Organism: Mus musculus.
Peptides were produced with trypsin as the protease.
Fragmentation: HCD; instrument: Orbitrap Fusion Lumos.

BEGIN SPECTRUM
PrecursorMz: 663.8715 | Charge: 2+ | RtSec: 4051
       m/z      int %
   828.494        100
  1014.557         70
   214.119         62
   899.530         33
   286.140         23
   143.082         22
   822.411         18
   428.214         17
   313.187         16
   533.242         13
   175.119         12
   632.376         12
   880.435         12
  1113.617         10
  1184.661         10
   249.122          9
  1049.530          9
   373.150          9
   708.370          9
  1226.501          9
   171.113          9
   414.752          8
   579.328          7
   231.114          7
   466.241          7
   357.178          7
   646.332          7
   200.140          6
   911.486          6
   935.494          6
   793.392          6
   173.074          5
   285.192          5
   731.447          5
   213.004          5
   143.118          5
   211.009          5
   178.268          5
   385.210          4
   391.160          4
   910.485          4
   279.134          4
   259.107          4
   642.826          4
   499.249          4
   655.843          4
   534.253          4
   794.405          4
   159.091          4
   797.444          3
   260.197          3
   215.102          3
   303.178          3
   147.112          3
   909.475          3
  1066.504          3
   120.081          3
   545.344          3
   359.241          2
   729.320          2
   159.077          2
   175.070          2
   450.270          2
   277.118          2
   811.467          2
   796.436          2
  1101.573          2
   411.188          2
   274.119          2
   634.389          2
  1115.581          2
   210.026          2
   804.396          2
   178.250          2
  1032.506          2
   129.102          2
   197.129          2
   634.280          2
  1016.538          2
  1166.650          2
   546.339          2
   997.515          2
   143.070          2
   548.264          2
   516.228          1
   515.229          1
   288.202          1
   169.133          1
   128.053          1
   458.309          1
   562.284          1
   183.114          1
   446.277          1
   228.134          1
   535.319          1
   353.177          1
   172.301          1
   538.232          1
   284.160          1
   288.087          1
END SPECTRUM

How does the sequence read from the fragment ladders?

The precursor has m/z 663.8715 and charge 2+, which gives a neutral mass of 1325.728 Da.

Beginning at water plus a proton (19.018), read the y ions from the C-terminus:
y1 175.119: +156.101 = R
y2 288.202: +113.083 = L/I
y3 359.241: +71.039 = A
y4 458.309: +99.068 = V
y5 545.344: +87.035 = S
y6 632.376: +87.032 = S
y7 731.447: +99.071 = V
y8 828.494: +97.047 = P
y9 899.530: +71.036 = A
y10 1014.557: +115.027 = D
y11 1113.617: +99.060 = V
y12 1184.661: +71.044 = A
Between the last y ion and the whole peptide (MH+): 142.07 = a mass that would fit A + A

Beginning at a proton (1.007), read the b ions from the N-terminus:
b ion 143.082: +142.075 = a mass that would fit A + A
b ion 214.119: +71.037 = A
b ion 313.187: +99.068 = V
b ion 428.214: +115.027 = D
b ion 499.249: +71.035 = A

Putting the steps together: {142.075}AVDAPVSSVALR. This is not a full sequence. Leu and Ile weigh the same, so both are written L.

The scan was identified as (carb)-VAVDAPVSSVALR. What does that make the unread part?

- (carb)-V: calculated 142.074, observed 142.075
The peptide's calculated mass is 1325.730 Da.

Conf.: fairly high, 90%
Annotated peaks: 828.494 [y8]; 1014.557 [y10]; 214.119 [b2]; 899.530 [y9]; 286.140 [int(AVD)]; 143.082 [b1]; 428.214 [b4]; 313.187 [b3]; 175.119 [y1]; 632.376 [y6]; 1113.617 [y11]; 1184.661 [y12]; 171.113 [int(AV)]; 414.752 [y8^2]; 357.178 [int(AVDA)]; 285.192 [a3]; 731.447 [y7]; 143.118 [int(AV-CO)]; 499.249 [b5]; 215.102 [int(VD)]; 545.344 [y5]; 359.241 [y3]; 175.070 [int(SS)]; 450.270 [y9^2]; 811.467 [y8-NH3]; 197.129 [int(PV)]; 1166.650 [y12-H2O]; 288.202 [y2]; 169.133 [int(PV-CO)]; 458.309 [y4]; 284.160 [int(PVS)]